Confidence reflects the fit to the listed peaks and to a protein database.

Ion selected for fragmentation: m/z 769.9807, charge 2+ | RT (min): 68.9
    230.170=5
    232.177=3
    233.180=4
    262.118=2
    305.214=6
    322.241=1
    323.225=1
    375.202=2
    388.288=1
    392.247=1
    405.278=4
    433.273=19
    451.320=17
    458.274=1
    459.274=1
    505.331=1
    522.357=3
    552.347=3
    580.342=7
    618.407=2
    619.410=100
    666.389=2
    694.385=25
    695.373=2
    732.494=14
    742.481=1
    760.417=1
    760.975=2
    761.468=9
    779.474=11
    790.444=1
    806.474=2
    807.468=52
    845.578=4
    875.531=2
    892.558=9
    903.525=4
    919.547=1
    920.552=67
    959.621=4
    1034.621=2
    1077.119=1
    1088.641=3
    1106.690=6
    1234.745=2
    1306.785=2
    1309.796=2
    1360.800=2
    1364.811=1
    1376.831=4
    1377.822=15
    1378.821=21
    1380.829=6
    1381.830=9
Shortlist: {"(tmtpro)-QFNLIPAK(tmtpro)": 0.99}
Share of listed intensity explained: 80% | Cleavages seen: 7 of 7 | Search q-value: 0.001 | Species: Mus musculus | Residues the ladder does not order: none
Ions assigned: 262.118 internal FN; 305.214 tag ion; 375.202 internal FNL; 405.278 a1; 433.273 b1; 451.320 y1; 505.331 y2-NH3; 522.357 y2; 552.347 a2; 580.342 b2; 619.410 y3; 666.389 a3; 694.385 b3; 732.494 y4; 760.975 parent-H2O^2; 761.468 parent-NH3^2; 779.474 a4; 790.444 b4-NH3; 807.468 b4; 845.578 y5; 892.558 a5; 903.525 b5-NH3; 920.552 b5; 959.621 y6; 1088.641 b7; 1106.690 y7

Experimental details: The sample originates from Mus musculus. enzyme=trypsin. Peptide fragmentation: HCD.